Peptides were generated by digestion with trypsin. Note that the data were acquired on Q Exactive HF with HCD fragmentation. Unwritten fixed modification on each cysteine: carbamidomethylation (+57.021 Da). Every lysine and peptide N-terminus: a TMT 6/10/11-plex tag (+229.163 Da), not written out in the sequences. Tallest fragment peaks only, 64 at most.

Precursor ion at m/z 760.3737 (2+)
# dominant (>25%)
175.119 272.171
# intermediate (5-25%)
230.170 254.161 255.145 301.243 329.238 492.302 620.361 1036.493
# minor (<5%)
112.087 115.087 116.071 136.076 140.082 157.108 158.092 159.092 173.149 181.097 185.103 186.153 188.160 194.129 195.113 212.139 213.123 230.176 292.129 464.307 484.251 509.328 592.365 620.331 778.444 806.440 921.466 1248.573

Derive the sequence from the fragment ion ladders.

The 2+ precursor ion, m/z 760.3737, has neutral mass 1518.733 Da.

y series | from C-terminus | start H2O + H+ (19.018):
y1 175.119: +156.101 = R
y2 272.171: +97.052 = P
y4 484.251: +212.080 = tentatively D + P, order unknown
Remaining mass between the last y ion and MH+: 1035.49 = a gap that this step does not resolve

The b series is read from the N-terminus and starts from a proton (1.007):
b1 329.238: +328.231 = V with the terminal +229.16
b2 492.302: +163.064 = Y
b3 620.361: +128.059 = Q
b4 806.440: +186.079 = W
b5 921.466: +115.026 = D
b6 1036.493: +115.027 = D
b8 1248.573: +212.080 = tentatively D + P, order unknown
Step from the last b ion to MH+ less water: 253.16 = tentatively P + R, order unknown

That gives VYQWDD[212.080 Da]PR; these steps do not settle the rest.

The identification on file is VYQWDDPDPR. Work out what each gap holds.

The gap of 212.080 is PD, calculated 212.080.
Whole peptide: calculated 1518.731 Da, measured 1518.733.

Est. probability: 99%
Identified fragments: 272.171 y2; 175.119 y1; 230.170 whole tag; 329.238 b1; 301.243 a1; 255.145 y2-17; 492.302 b2; 620.361 b3; 1036.493 b6; 254.161 y2-18; 921.466 b5; 158.092 y1-17; 592.365 a3; 136.076 immonium Y; 112.087 immonium R-17; 464.307 a2; 778.444 a4; 292.129 internal-YQ; 484.251 y4; 1248.573 b8; 157.108 y1-18; 159.092 immonium W; 806.440 b4